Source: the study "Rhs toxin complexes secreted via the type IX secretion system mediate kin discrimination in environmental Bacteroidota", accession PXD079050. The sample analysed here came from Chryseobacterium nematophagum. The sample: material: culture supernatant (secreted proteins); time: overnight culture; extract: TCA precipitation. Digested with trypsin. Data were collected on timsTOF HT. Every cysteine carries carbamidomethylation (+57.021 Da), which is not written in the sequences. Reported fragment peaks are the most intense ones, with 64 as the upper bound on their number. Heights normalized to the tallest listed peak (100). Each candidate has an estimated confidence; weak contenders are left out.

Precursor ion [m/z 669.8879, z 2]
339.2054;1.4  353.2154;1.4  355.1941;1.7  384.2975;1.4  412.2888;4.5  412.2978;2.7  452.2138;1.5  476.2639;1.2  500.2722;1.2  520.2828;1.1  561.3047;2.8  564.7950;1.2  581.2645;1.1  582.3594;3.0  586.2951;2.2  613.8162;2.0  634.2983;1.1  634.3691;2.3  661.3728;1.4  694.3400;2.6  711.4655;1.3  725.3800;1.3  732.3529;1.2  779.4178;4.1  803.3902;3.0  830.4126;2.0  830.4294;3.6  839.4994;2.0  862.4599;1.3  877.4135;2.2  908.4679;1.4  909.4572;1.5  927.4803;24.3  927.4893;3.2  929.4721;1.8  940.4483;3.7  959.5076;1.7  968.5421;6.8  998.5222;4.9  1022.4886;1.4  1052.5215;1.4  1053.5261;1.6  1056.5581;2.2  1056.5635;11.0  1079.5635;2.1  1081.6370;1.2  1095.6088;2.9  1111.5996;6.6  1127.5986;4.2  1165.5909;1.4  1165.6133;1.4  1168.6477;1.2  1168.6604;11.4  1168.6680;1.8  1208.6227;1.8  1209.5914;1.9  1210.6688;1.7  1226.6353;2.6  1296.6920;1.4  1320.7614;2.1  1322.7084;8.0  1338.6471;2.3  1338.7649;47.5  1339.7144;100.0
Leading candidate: AVSIEEKPLQPK
Probability: 0.90
Error: +4.3 ppm | Share of listed intensity explained: 25% | Protein's organism: Chryseobacterium nematophagum
Matched peaks: 1338.76 is parent; 1168.66 is y10; 968.54 is y8; 582.36 is y5; 1095.61 is b10; 634.37 is y11++; 839.50 is y7; 355.19 is y3-NH3; 661.37 is parent-NH3++; 353.22 is b4-H2O; 500.27 is b5; 1081.64 is y9; 476.26 is y8-NH3++